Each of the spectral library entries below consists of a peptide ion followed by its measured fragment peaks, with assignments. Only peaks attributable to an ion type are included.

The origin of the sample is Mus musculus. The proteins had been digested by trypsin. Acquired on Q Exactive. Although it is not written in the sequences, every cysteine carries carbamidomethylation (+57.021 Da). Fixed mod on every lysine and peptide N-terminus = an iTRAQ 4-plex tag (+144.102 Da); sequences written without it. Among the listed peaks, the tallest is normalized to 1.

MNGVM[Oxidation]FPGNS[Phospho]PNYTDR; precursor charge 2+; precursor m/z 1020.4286
peak_mz: 112.087; i: 0.066; ann: Imm-R-NH3
peak_mz: 127.087; i: 0.051; ann: internal-PG-CO
peak_mz: 145.109; i: 0.498; ann: intact tag
peak_mz: 155.081; i: 0.041; ann: internal-PG
peak_mz: 175.119; i: 0.853; ann: y1
peak_mz: 212.103; i: 0.094; ann: internal-PN
peak_mz: 248.154; i: 0.183; ann: a1
peak_mz: 269.125; i: 0.045; ann: internal-PGN
peak_mz: 276.151; i: 0.263; ann: b1
peak_mz: 290.146; i: 0.048; ann: y2
peak_mz: 374.168; i: 0.041; ann: y3-NH3
peak_mz: 375.166; i: 0.043; ann: internal-PNY
peak_mz: 447.215; i: 0.394; ann: b3
peak_mz: 518.290; i: 0.342; ann: a4
peak_mz: 546.283; i: 0.389; ann: b4
peak_mz: 554.258; i: 0.113; ann: y4
peak_mz: 591.241; i: 0.041; ann: internal-PNYTD
peak_mz: 629.318; i: 0.263; ann: b5-CH4SO
peak_mz: 651.272; i: 0.095; ann: y5-NH3
peak_mz: 693.317; i: 0.187; ann: b5
peak_mz: 747.343; i: 0.059; ann: y6-H2O
peak_mz: 748.327; i: 0.063; ann: y6-NH3
peak_mz: 765.353; i: 1.000; ann: y6
peak_mz: 834.372; i: 0.146; ann: y7-H3PO4
peak_mz: 948.414; i: 0.099; ann: y8-H3PO4
peak_mz: 1005.441; i: 0.056; ann: y9-H3PO4
peak_mz: 1102.490; i: 0.555; ann: y10-H3PO4
peak_mz: 1249.557; i: 0.165; ann: y11-H3PO4
Est. probability: 99%

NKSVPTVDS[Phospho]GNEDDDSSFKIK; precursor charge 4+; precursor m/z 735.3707
peak_mz: 102.055; i: 0.052; ann: Imm-E
peak_mz: 120.081; i: 0.268; ann: Imm-F
peak_mz: 145.109; i: 0.339; ann: intact tag
peak_mz: 171.113; i: 0.171; ann: internal-PT-CO
peak_mz: 181.097; i: 0.176; ann: internal-PT-H2O
peak_mz: 199.108; i: 0.200; ann: internal-PT
peak_mz: 291.215; i: 0.700; ann: y1
peak_mz: 300.689; i: 0.124; ann: b3-H2O^2
peak_mz: 309.693; i: 0.544; ann: b3^2
peak_mz: 350.223; i: 0.148; ann: b4-H2O^2
peak_mz: 359.228; i: 1.000; ann: b4^2
peak_mz: 404.298; i: 0.287; ann: y2
peak_mz: 412.285; i: 0.063; ann: y4^2
peak_mz: 413.205; i: 0.092; ann: internal-PTVD
peak_mz: 449.273; i: 0.393; ann: b6-H2O^2
peak_mz: 455.802; i: 0.101; ann: y5^2
peak_mz: 458.277; i: 0.405; ann: b6^2
peak_mz: 499.317; i: 0.450; ann: y6^2
peak_mz: 531.346; i: 0.097; ann: b2
peak_mz: 556.831; i: 0.281; ann: y7^2
peak_mz: 565.326; i: 0.114; ann: b8^2
peak_mz: 594.337; i: 0.044; ann: internal-SSFK
peak_mz: 600.371; i: 0.323; ann: b3-H2O
peak_mz: 614.346; i: 0.128; ann: y8^2
peak_mz: 618.380; i: 0.157; ann: b3
peak_mz: 671.858; i: 0.148; ann: y9^2
peak_mz: 676.495; i: 0.137; ann: y3
peak_mz: 689.454; i: 0.258; ann: a4
peak_mz: 699.438; i: 0.255; ann: b4-H2O
peak_mz: 717.449; i: 0.384; ann: b4
peak_mz: 727.370; i: 0.101; ann: y10-H2O^2
peak_mz: 821.908; i: 0.104; ann: y12^2
peak_mz: 823.559; i: 0.056; ann: y4
peak_mz: 897.538; i: 0.047; ann: b6-H2O
peak_mz: 910.592; i: 0.107; ann: y5
peak_mz: 913.933; i: 0.221; ann: y14-H3PO4^2
peak_mz: 997.622; i: 0.134; ann: y6
peak_mz: 1112.651; i: 0.117; ann: y7
peak_mz: 1227.683; i: 0.042; ann: y8
Est. probability: 95%